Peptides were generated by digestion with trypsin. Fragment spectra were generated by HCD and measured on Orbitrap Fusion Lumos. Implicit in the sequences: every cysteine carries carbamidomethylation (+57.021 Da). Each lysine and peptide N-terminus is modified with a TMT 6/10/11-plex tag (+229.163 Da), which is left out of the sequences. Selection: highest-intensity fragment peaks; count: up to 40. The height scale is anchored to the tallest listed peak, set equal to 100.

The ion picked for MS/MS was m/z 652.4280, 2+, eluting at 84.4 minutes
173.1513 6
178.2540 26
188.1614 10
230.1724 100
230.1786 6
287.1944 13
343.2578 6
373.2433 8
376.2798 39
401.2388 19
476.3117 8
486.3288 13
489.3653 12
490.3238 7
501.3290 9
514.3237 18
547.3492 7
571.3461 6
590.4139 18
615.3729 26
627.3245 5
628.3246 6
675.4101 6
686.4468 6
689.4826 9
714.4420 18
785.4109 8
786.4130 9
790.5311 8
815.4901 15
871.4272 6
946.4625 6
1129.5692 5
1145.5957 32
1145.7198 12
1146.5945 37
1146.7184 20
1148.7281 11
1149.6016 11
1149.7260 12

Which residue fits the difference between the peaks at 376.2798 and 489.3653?
gap=113.0855; residue=leucine or isoleucine (L/I); residue mass=113.0841

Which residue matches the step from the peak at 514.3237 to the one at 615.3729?
It works out to 101.0492, which fits threonine (T) (residue mass 101.0477).

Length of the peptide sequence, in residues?
Peptide length = 8 residues.

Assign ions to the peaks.
230.1724 = tag ion | 287.1944 = b1 | 373.2433 = a2 | 376.2798 = y1 | 401.2388 = b2 | 486.3288 = a3 | 489.3653 = y2 | 514.3237 = b3 | 590.4139 = y3 | 615.3729 = b4 | 686.4468 = a5 | 689.4826 = y4 | 714.4420 = b5 | 790.5311 = y5 | 815.4901 = b6

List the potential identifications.
GNLTVTIK
Estimated confidence: 99%
Lower-ranked matches: none

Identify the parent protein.
Putative cell wall binding repeat 2-containing protein (Dhaf_4483, B8FWI6), residues 982 to 989.